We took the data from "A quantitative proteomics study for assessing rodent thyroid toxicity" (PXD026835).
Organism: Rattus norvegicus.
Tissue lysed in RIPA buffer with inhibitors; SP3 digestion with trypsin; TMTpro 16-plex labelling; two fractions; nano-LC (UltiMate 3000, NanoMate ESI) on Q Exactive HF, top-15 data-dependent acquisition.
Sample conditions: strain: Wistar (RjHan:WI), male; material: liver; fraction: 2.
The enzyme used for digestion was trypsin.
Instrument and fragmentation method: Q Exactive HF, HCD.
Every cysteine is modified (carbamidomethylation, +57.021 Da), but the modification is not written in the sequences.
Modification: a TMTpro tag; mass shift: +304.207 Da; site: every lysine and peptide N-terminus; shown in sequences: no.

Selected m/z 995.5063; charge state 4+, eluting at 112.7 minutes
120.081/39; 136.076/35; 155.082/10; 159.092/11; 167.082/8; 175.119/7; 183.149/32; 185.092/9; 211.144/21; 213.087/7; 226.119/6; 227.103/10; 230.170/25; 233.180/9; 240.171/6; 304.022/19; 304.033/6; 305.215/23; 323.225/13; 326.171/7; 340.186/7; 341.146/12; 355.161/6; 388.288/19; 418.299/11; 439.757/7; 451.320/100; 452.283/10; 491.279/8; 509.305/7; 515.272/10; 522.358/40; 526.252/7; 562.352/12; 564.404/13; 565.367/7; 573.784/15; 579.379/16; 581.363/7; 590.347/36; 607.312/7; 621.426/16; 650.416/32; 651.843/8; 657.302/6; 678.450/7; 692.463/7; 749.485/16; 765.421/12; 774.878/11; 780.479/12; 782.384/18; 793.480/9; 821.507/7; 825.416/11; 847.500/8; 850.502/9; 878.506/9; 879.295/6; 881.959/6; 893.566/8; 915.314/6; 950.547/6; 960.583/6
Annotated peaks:
451.320: y1 +K
579.379: y2 +Q
650.416: y3 +A
749.485: y4 +V
452.283: b1 +F
565.367: b2 +I
678.450: b3 +L
793.480: b4 +D
850.502: b5 +G
651.843: b8^2 +WHE
774.878: b10^2 +MD
562.352: y2-NH3
341.146: internal PEN
120.081: immonium F
159.092: immonium W
305.215: intact tag
Proposed sequence: FILDGWHEMDPENPLFQPSPSM[Oxidation]NNLVAQK (prob. 0.80); else FILDGWHEM[Oxidation]DPENPLFQPSPSMNNLVAQK (prob. 0.10)
The fragments leave the site open.
Precursor neutral mass: 3977.996 Da